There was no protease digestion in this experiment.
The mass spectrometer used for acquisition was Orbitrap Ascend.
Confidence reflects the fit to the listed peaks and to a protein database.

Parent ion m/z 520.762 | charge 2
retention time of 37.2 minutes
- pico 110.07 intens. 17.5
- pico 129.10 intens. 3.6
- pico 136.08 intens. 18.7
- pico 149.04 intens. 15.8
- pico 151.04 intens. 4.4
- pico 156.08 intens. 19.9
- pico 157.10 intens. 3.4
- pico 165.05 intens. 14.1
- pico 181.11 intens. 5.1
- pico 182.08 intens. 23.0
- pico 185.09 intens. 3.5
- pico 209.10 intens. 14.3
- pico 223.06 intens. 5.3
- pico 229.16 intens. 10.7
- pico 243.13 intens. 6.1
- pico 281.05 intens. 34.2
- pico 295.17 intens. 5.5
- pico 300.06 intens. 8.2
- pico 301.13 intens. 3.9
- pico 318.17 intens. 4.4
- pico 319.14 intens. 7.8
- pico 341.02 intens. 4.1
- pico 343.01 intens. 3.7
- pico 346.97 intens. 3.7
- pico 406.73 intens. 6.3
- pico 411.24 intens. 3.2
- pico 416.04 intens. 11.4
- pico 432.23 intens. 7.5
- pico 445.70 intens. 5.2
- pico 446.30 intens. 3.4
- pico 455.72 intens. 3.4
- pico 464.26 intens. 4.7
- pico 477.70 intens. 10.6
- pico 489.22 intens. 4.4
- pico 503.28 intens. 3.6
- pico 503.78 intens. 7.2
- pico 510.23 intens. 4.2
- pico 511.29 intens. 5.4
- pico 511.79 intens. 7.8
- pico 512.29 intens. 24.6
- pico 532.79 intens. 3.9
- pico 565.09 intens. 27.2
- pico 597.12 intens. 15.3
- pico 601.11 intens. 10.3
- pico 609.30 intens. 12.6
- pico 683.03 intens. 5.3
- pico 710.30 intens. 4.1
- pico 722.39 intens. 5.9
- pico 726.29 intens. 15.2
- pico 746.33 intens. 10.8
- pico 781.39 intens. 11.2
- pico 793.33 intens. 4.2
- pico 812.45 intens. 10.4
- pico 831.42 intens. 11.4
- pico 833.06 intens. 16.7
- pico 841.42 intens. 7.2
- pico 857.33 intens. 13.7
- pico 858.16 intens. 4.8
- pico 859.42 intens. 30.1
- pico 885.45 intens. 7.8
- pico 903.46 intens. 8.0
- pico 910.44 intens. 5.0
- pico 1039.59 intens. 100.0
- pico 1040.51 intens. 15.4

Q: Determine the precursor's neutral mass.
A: Mass (neutral) 1039.509 Da, computed as (m/z − 1.00728) × 2.

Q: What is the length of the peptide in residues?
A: Length: 9 residues.

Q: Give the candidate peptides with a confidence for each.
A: HASDVVLYH [0.99]

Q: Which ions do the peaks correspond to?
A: {"156.08": "y1", "136.08": "imm(Y)", "110.07": "imm(H)", "1040.51": "precursor", "209.10": "b2", "609.30": "b6", "903.46": "y8", "885.45": "b8", "319.14": "y2", "432.23": "y3", "722.39": "b7", "181.11": "a2", "510.23": "b5", "301.13": "y2-H2O"}

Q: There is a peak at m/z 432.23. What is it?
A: The peak at m/z 432.23 comes from y3, that is, the last 3 residues (LYH), charge 1+.

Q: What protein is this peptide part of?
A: Prolow-density lipoprotein receptor-related protein 1 (LRP1, Q07954), residues 4132 to 4140.

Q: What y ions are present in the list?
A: y1, y2, y3 and y8.

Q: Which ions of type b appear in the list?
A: b2, b5, b6, b7 and b8.